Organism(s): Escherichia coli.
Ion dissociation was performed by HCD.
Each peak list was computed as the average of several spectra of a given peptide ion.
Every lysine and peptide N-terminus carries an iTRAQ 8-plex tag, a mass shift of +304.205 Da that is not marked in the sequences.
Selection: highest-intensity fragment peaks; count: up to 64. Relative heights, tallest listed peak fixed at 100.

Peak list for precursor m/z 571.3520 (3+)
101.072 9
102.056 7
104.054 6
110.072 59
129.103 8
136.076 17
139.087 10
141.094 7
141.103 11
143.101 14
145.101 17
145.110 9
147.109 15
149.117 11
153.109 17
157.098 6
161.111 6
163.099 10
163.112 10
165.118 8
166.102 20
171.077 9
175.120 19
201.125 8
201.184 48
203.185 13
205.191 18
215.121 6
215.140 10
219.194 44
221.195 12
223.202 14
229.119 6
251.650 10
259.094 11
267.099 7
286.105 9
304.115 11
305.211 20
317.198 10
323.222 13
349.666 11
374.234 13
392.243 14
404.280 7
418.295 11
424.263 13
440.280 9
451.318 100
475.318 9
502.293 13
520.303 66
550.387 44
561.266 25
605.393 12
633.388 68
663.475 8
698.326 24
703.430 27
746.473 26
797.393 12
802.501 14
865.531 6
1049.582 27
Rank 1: SQLLTSDLVK, 99%
PTMs: only the fixed ones
Formula: C62[13C]14H134N18[15N]2O23
Organism: Escherichia coli
Matched peaks: 451.32 -> y(1); 550.39 -> y(2); 663.48 -> y(3); 865.53 -> y(5); 392.24 -> b(1); 520.30 -> b(2); 633.39 -> b(3); 746.47 -> b(4); 1049.58 -> b(7); 424.26 -> y(5)-H2O++; 502.29 -> b(2)-H2O; 605.39 -> a(3); 286.11 -> internal TSD-H2O; 304.12 -> internal TSD; 101.07 -> imm(Q); 305.21 -> tag ion